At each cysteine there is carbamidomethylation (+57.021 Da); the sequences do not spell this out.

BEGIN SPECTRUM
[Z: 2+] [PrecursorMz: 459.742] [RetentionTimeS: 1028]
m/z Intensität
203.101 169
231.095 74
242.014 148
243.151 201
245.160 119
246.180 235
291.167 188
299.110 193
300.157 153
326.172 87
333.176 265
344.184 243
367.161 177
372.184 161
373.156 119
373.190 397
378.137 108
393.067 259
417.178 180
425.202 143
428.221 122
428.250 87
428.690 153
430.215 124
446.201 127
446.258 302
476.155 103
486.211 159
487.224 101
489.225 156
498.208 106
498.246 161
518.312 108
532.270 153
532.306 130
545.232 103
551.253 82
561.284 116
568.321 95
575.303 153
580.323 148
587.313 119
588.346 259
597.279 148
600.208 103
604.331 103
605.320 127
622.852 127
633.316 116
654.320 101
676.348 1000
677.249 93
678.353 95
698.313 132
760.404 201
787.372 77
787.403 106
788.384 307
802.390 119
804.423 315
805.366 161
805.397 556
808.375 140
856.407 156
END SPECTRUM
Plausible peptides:
  LETEIADK	99%
Elemental formula: C39H67N9O16
Monoisotopic mass: 917.4706 Da
Bond coverage: 5 of 7
Source protein: Protein translocase subunit SecA (secA, B8H392)
Protein's organism: Caulobacter vibrioides
Residues whose order the peaks leave open: A6-K8
Peak identities: 300.157 int. IAD | 326.172 b3-H2O | 333.176 y3 | 344.184 b3 | 428.250 y4-H2O | 446.258 y4 | 575.303 y5 | 676.348 y6 | 787.372 y7-H2O | 805.397 y7

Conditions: The biological material was derived from Caulobacter vibrioides NA1000. Experimental condition: strain: NA1000; medium: PYE. The proteins had been digested by trypsin. The mass spectrometer was timsTOF Pro.